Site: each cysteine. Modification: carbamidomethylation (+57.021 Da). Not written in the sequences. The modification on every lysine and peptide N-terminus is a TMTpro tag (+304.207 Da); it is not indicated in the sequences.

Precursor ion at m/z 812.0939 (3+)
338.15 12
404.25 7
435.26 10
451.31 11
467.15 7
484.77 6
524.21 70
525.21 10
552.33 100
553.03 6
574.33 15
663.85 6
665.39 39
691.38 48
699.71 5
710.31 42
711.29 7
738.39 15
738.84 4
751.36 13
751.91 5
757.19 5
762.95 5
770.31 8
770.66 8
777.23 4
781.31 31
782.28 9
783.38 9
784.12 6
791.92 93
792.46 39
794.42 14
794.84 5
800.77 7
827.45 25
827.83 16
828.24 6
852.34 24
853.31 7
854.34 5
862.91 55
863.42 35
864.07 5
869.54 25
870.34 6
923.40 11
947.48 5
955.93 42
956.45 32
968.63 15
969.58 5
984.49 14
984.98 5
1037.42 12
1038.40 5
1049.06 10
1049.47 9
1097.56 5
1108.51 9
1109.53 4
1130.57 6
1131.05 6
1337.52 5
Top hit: VGLPVVVENDANAAAWGEYR
Confidence: almost certain
Other contenders: nothing close
PTMs: only the fixed ones
Molecular formula: C103[13C]7H169N27[15N]2O33
Mass error: -0.6 ppm
Bond coverage: 15 of 19
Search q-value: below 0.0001
Order taken from the database: G2-L3, P4-V6, N9-D10
Ion assignments: b13²⁺ 791.92 | y4 524.21 | b15²⁺ 862.91 | y5 710.31 | b16²⁺ 955.93 | y6 781.31 | b6 869.54 | b14²⁺ 827.45 | y7 852.34 | b7 968.63 | b3 574.33 | b17²⁺ 984.49 | y9 1037.42 | y2 338.15 | y8 923.40 | b6²⁺ 435.26 | y4 M+1 525.21 | b18²⁺ 1049.06 | y6 M+1 782.28 | y10 1108.51 | y7 M+1 853.31 | b1 404.25 | y3 467.15 | y5 M+1 711.29 | b10²⁺ 663.85 | b19²⁺ 1130.57 | b7 M+1 969.58 | y12 1337.52 | b8 1097.56 | y9 M+1 1038.40 | y10 M+1 1109.53

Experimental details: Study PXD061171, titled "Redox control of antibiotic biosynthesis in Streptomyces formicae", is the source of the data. Organism of origin: Streptomyces formicae. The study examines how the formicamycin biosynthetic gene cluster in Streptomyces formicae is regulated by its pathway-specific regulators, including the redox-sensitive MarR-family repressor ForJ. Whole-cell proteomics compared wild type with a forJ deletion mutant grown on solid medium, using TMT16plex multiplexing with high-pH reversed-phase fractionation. Recorded for this sample: material: whole-cell biomass; medium: SFM agar; time: 5 days growth. Proteins were subjected to digestion with trypsin. MS2 spectra: CID, acquired on Orbitrap Eclipse. Fragment masses are of low resolution, good to about 0.5 m/z.